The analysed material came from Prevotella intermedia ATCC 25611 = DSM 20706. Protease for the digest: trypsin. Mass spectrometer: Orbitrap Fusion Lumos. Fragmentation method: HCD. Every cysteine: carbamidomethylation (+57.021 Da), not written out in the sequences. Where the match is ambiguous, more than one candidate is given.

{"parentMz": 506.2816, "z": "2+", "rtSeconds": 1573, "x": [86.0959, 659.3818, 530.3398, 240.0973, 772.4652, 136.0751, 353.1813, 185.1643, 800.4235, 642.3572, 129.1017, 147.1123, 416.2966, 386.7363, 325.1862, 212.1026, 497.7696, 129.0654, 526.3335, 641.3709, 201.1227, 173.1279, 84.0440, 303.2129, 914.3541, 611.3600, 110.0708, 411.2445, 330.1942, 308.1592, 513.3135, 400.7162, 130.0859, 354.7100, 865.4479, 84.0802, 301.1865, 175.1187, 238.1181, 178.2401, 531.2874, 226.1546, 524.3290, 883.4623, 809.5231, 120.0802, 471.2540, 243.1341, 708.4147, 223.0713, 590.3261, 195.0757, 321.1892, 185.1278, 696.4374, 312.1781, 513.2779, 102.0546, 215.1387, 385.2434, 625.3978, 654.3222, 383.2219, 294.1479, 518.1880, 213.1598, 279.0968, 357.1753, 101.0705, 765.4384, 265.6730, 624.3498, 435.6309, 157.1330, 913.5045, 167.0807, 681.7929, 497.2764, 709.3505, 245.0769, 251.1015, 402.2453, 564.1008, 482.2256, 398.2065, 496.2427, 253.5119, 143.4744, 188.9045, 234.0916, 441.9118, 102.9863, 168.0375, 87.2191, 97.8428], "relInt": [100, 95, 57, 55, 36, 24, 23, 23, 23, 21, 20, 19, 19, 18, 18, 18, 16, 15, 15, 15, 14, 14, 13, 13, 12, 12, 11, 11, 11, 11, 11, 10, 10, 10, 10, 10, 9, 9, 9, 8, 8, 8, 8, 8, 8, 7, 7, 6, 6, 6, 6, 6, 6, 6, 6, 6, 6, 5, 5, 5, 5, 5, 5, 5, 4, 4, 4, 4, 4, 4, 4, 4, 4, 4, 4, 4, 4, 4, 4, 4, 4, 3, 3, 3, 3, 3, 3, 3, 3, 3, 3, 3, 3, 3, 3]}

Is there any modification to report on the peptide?
Yes, report cyclisation to pyroglutamate on the N-terminus.

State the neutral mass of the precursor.
Take the m/z, subtract 1.00728, multiply what remains by 2, and you get 1010.549 Da.

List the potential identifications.
[-17.0265]-QQIENLRK
Chance of being right: 99%

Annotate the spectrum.
* 147.11 = y(1) +K
* 303.21 = y(2) +R
* 416.30 = y(3) +L
* 530.34 = y(4) +N
* 265.67 = y(4)^2+
* 659.38 = y(5) +E
* 330.19 = y(5)^2+
* 772.47 = y(6) +I
* 386.74 = y(6)^2+
* 240.10 = b(2) +[-17.0265]-QQ
* 353.18 = b(3) +I
* 482.23 = b(4) +E
* 709.35 = b(6) +NL
* 865.45 = b(7) +R
* 129.10 = y(1)-18
* 130.09 = y(1)-17
* 513.31 = y(4)-17
* 641.37 = y(5)-18
* 642.36 = y(5)-17
* 321.19 = y(5)-18^2+
* 223.07 = b(2)-17
* 84.04 = a(1)
* 212.10 = a(2)
* 325.19 = a(3)
* 497.28 = p-18^2+
* 497.77 = p-17^2+
* 215.14 = internal IE-28
* 243.13 = internal IE
* 357.18 = internal IEN
* 513.28 = internal ENLR
* 84.08 = immonium K-17
* 86.10 = immonium L/I
* 101.07 = immonium Q
* 102.05 = immonium E

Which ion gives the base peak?
m/z: 86.0959 | Ion: immonium L/I | Description: the immonium ion of leucine or isoleucine

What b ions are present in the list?
b2, b3, b4, b6 and b7.